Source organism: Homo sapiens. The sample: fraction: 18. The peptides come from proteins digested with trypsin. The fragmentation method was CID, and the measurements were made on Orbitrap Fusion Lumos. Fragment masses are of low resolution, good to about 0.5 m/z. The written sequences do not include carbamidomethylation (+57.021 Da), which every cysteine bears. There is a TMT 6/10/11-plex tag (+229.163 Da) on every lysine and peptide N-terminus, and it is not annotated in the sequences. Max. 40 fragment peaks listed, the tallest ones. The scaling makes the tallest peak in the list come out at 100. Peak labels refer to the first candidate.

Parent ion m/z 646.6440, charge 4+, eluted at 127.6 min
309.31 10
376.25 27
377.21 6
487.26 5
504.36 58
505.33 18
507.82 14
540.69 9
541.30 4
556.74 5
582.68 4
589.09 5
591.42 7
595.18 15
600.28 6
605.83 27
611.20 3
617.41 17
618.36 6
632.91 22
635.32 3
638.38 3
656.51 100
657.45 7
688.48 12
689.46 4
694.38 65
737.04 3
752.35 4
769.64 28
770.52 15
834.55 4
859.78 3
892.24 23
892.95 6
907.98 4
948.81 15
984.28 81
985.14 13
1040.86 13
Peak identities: 376.25 y(1); 504.36 y(2); 617.41 y(3); 309.31 y(3)++; 688.48 y(4); 859.78 y(11)++; 907.98 y(12)++; 605.83 y(12)+++; 656.51 b(4); 769.64 b(5); 540.69 b(8)++; 591.42 b(9)++; 834.55 b(11)++; 892.24 b(12)++; 948.81 b(13)++; 984.28 b(14)++; 1040.86 b(15)++; 487.26 y(2)-NH3; 638.38 b(4)-H2O; 377.21 y(1) 13C; 505.33 y(2) 13C; 618.36 y(3) 13C; 657.45 b(4) 13C; 689.46 y(4) 13C; 770.52 b(5) 13C
Proposed sequence: LALELPDVTKEDLAIQK, probability 99%
Backbone bonds with an ion: 11 of 16 | Source protein: Regulator of microtubule dynamics protein 3 (RMDN3, Q96TC7) | Protein positions: 443-459 | Organism: Homo sapiens | Order not fixed by the main ion series: L1-E4, D7-V8, K10-E11